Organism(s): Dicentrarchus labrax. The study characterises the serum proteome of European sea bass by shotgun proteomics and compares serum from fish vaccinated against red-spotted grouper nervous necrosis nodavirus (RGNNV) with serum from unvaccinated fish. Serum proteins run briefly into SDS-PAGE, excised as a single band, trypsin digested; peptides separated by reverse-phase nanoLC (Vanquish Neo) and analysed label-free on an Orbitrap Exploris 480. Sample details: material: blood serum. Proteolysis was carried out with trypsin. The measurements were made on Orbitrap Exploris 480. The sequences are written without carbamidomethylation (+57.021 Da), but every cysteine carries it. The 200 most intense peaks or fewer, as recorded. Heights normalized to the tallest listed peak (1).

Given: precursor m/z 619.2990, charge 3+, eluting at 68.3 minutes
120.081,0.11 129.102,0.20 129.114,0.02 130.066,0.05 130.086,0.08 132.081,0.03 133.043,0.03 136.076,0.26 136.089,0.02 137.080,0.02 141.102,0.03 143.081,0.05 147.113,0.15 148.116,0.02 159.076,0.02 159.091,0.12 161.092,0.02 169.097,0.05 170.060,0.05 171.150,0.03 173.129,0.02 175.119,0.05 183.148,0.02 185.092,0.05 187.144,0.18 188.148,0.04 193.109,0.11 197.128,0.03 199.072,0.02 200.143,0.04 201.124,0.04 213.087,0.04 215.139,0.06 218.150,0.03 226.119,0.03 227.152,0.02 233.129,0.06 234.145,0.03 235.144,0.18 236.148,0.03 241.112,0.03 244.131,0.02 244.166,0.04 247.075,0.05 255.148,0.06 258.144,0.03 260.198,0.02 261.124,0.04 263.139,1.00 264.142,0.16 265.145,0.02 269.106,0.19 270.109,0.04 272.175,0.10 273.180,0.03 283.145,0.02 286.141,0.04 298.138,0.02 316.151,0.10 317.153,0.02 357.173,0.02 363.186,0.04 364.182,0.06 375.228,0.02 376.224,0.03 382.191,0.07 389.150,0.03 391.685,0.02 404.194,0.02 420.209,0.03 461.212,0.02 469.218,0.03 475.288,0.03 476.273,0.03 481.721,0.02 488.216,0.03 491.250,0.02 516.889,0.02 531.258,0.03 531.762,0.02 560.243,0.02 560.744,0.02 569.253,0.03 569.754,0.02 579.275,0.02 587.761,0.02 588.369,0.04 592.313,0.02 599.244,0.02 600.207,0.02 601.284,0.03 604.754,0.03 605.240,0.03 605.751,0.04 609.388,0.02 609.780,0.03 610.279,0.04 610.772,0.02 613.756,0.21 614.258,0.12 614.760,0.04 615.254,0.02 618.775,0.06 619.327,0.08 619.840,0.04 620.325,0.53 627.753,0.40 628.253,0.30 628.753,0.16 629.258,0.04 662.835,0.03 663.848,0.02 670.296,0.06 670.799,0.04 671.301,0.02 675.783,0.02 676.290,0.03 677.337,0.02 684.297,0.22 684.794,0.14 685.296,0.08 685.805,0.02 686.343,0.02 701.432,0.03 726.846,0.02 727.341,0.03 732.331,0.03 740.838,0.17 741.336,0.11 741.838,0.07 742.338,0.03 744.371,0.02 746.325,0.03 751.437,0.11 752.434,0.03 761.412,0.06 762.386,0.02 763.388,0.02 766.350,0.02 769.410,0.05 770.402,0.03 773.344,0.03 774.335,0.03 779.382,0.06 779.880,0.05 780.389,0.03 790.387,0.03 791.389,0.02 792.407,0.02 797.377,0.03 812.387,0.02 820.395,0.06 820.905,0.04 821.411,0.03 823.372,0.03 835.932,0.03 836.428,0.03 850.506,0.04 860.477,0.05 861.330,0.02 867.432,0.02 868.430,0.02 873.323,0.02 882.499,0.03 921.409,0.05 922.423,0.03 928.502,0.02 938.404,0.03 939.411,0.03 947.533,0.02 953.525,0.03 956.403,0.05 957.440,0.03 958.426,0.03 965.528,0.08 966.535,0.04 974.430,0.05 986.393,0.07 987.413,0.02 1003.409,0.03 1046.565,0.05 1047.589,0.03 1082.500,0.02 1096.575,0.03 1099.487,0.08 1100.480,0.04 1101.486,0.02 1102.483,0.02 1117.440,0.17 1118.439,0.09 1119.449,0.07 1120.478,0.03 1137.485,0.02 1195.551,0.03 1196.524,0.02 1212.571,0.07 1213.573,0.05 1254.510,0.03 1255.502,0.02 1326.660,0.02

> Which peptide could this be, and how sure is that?
HMISGSCTENHILIPF (confidence 99%)

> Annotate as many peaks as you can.
y_2: 263.139
y_3: 376.224
b_2: 269.106
b_3: 382.191
b_4: 469.218
b_10: 1117.440
b_11: 1254.510
b_11(2+): 627.753
b_12(2+): 684.297
b_13(2+): 740.838
b_14(2+): 797.377
b_3-H2O: 364.182
b_6-H2O(2+): 298.138
b_12-NH3(2+): 675.783
b_13-NH3(2+): 732.331
a_2: 241.112
internal ISG: 258.144
Imm-F: 120.081
Imm-C(cam): 133.043
y_2 13C: 264.142
y_2 13C2: 265.145
b_2 13C: 270.109
b_11(2+) 13C: 628.253
b_11(2+) 13C2: 628.753
b_11(2+) 13C3: 629.258
b_12-NH3(2+) 13C: 676.290
b_12(2+) 13C: 684.794
b_12(2+) 13C2: 685.296
b_13(2+) 13C: 741.336
b_13(2+) 13C2: 741.838
b_13(2+) 13C3: 742.338
b_10 13C: 1118.439
b_10 13C2: 1119.449

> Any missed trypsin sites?
Missed sites: 0.

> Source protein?
Vitellogenin domain-containing protein (apobb.1, A0A8C4GX89), residues 240 to 255.

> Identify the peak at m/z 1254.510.
The m/z 1254.510 peak is b_11, meaning the first 11 residues (HMISGSCTENH), charge 1+.

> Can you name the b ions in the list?
b2, b3, b4, b10, b11, b12, b13 and b14.